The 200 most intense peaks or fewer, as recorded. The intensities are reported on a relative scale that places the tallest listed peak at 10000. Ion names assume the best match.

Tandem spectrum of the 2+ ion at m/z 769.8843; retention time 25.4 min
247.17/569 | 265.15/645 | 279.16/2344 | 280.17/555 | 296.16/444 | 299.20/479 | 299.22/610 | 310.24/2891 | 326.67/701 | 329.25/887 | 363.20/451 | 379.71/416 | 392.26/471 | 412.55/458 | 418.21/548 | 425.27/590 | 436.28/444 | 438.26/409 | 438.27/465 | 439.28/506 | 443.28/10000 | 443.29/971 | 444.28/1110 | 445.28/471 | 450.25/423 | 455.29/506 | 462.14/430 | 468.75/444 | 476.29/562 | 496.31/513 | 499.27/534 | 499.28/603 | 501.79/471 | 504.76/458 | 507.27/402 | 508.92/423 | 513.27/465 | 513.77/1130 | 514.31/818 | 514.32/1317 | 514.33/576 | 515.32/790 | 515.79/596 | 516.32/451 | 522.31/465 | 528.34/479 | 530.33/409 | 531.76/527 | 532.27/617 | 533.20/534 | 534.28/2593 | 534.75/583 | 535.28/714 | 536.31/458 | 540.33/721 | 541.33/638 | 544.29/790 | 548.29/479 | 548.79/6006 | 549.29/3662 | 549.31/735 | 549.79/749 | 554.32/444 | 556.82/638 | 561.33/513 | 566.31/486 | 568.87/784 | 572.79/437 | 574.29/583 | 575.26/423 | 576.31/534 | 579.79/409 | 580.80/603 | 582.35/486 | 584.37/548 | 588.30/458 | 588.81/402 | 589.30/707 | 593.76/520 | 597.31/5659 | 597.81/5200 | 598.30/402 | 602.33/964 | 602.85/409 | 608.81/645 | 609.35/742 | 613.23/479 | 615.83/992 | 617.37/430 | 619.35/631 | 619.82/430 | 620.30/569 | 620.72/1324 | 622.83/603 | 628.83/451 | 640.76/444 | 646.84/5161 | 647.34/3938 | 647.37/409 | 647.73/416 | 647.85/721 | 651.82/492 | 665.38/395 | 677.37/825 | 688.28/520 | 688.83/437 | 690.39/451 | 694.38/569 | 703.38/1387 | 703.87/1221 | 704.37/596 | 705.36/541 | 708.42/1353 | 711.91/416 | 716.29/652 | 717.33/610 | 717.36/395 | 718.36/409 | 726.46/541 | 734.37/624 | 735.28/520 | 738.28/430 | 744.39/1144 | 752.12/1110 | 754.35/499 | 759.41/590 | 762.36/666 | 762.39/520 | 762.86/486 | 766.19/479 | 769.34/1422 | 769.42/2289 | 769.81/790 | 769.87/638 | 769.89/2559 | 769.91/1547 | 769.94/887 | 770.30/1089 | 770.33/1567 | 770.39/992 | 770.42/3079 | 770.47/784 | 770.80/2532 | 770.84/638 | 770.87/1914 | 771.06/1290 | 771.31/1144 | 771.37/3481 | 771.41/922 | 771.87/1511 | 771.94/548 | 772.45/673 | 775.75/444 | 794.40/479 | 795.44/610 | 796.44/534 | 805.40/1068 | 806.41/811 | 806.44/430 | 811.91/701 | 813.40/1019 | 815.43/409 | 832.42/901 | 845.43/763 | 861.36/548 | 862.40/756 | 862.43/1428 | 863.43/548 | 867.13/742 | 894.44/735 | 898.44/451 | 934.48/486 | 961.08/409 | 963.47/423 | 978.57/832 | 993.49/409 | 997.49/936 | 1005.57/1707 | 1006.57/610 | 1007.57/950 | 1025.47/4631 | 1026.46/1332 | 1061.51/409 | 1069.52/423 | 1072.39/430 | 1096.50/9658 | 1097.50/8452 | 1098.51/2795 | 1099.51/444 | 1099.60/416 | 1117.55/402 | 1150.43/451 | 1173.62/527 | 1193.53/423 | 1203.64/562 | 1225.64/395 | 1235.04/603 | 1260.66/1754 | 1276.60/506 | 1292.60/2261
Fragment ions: y2 = 247.17, y4-H2O = 425.27, y4 = 443.28, y5-H2O = 496.31, y5 = 514.32, b5 = 534.28, b11++ = 548.79, b12++ = 597.31, a6 = 619.35, b13++ = 646.84, b6 = 647.34, y6 = 677.37, b14++ = 703.38, y8 or b8 = 805.40, b9-NH3 = 845.43, b9 = 862.43, b9 isotope = 863.43, a10 = 997.49, y10 = 1005.57, y10 isotope = 1006.57, b10-H2O = 1007.57, b10 = 1025.47, b10 isotope = 1026.46, b11 = 1096.50, b11 isotope = 1097.50, b12 = 1193.53, b13 = 1292.60
Interpretation: NHPGQISAGYAPVLD [confident, 99%]
Mods: none
Theoretical neutral mass: 1537.7525 Da
Intensity explained: 35%
Bond coverage: 8 of 14
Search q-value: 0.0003
Neutral mass: 1537.754 Da
Specificity: one end was not made by the enzyme
Order taken from the database: N1-Q5, S7-G9

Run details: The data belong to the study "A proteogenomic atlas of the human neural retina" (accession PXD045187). Sample source (organism): Homo sapiens. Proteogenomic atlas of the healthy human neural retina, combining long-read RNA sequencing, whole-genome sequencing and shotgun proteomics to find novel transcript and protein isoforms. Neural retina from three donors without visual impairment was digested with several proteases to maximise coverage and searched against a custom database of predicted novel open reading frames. Sample details: material: neural retina; clinical group: healthy (no visual impairment). The sample was digested using chymotrypsin. Instrument: timsTOF Pro 2. Low-resolution MS/MS; allow 0.5 m/z on fragment masses.